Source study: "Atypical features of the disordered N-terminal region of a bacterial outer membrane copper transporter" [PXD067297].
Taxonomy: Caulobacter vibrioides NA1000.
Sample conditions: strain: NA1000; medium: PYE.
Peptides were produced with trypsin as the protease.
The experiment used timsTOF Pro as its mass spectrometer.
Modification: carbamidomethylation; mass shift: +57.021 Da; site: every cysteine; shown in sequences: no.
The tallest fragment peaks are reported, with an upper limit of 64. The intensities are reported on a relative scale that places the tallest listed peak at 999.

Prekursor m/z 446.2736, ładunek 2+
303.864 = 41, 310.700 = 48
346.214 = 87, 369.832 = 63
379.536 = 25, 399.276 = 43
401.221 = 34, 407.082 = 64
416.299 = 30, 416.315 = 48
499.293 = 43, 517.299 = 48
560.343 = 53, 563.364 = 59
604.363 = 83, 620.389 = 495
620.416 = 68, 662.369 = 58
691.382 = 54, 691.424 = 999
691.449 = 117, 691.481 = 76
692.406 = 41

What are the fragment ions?
310.70 [y5++], 346.21 [y6++], 399.28 [y3-NH3], 416.30 [y3], 563.36 [y4], 620.39 [y5], 691.42 [y6]

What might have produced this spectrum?
SIAGFKLR (99%)

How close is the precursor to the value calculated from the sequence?
The calculated m/z comes out at 446.2742, for an error of -1.3 ppm.

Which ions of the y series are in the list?
y3, y4, y5 and y6.

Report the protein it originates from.
Large ribosomal subunit protein uL5 (rplE, B8H4E6), residues 79 to 86.

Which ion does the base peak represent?
What appears at m/z 691.424 is y6, namely the last 6 residues (AGFKLR), charge 1+.